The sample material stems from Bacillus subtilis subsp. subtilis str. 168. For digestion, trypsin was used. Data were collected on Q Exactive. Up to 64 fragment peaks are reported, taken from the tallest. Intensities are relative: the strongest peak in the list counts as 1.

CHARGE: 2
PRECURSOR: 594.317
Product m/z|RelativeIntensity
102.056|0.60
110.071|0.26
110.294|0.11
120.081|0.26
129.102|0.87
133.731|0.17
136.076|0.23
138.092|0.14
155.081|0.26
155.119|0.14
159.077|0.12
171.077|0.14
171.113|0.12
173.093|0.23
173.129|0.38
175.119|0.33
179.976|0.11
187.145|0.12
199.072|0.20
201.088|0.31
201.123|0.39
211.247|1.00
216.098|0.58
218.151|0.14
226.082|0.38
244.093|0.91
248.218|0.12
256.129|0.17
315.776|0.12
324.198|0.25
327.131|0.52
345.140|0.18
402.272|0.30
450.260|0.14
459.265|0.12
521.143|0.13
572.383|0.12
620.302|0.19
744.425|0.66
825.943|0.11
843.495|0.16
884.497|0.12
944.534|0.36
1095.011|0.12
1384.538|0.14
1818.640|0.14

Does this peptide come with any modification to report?
Yes, the peptide bears deamidation on N6.

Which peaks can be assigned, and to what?
244.093 b2
129.102 y1-H2O
744.425 y8
102.056 immonium E
216.098 a2
327.131 b3-H2O
201.123 y2-NH3
226.082 b2-H2O
944.534 y10
402.272 y4
345.140 b3
843.495 y9
218.151 y2
572.383 y6

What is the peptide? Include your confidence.
1. NETVGN[Deamidated]AVALAK, probability 98%